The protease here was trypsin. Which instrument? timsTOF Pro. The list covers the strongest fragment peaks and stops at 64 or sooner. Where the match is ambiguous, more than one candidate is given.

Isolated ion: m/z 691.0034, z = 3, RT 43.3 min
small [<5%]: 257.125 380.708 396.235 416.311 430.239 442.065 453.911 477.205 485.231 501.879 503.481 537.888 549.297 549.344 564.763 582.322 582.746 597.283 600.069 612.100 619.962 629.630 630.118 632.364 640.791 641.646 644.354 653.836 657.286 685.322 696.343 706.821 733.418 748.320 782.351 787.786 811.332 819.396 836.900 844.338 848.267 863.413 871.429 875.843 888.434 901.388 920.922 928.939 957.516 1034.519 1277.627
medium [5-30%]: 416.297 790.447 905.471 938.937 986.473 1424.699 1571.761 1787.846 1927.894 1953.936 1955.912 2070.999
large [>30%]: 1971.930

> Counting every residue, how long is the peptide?
It has 18 residues.

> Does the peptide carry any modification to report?
The answer is no.

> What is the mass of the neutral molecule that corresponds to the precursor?
The calculation (m/z − 1.00728) × 3 returns 2069.988 Da.

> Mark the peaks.
y3 416.297
y5 632.364
parent-NH3+++ 685.322
y6 733.418
y7 790.447
y14++ 836.900
y8-NH3 888.434
y8 905.471
y16-H2O++ 928.939
y17++ 986.473
y9 1034.519
y11 1277.627
y12 1424.699
y13 1571.761
y15 1787.846
y17-H2O 1953.936
y17 1971.930
parent 2070.999

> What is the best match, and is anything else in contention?
VPSDTFFDKEDGTTDKLR
Confidence: near certain, 99%
Other contenders: none

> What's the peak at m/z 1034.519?
Peak at m/z 1034.519, assigned y9: the last 9 residues (EDGTTDKLR), charge 1+.

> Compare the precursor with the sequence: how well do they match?
The deviation from the calculated m/z of 691.0041 is -1.1 ppm.